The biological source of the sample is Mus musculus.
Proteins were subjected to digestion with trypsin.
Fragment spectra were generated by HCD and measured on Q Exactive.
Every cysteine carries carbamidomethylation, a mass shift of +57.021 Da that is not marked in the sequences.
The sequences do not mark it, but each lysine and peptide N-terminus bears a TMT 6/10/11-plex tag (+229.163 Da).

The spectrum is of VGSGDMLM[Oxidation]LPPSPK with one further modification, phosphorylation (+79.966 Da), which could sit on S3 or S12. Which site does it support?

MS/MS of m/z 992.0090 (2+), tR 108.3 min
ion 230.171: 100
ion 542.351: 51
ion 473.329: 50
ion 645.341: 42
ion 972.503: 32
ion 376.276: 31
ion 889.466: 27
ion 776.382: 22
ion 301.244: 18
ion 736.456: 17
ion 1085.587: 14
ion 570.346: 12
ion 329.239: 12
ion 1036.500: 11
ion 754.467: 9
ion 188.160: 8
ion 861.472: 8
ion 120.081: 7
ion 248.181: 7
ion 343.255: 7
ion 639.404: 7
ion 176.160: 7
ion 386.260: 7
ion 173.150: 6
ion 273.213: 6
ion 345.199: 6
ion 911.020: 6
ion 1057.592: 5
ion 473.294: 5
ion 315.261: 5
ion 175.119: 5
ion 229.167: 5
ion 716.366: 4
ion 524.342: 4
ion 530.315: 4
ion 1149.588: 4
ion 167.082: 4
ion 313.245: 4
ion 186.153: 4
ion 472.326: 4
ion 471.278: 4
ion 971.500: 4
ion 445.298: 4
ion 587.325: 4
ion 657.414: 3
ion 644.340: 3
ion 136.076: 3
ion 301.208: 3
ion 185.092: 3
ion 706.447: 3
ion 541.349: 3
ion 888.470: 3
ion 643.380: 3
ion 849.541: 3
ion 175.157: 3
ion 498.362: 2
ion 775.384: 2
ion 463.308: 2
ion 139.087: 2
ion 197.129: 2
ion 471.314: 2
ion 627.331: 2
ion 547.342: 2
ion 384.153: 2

The ions b5 at 645.341, b6 at 776.382 and b7 at 889.466 fit S12 and not S3. Assigned site S12: VGSGDMLM[Oxidation]LPPS[Phospho]PK.

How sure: 99%
Ions assigned: 376.276: y1 +K; 473.329: y2 +P; 329.239: b1 +V; 386.260: b2 +G; 473.294: b3 +S; 530.315: b4 +G; 645.341: b5 +D; 776.382: b6 +M; 889.466: b7 +L; 1036.500: b8 +M[Oxidation]; 1149.588: b9 +L; 542.351: y3-H3PO4; 639.404: y4-H3PO4; 736.456: y5-H3PO4; 849.541: y6-H3PO4; 627.331: b5-H2O; 972.503: b8-CH4SO; 1085.587: b9-CH4SO; 301.244: a1; 445.298: a3; 861.472: a7; 230.171: cleaved tag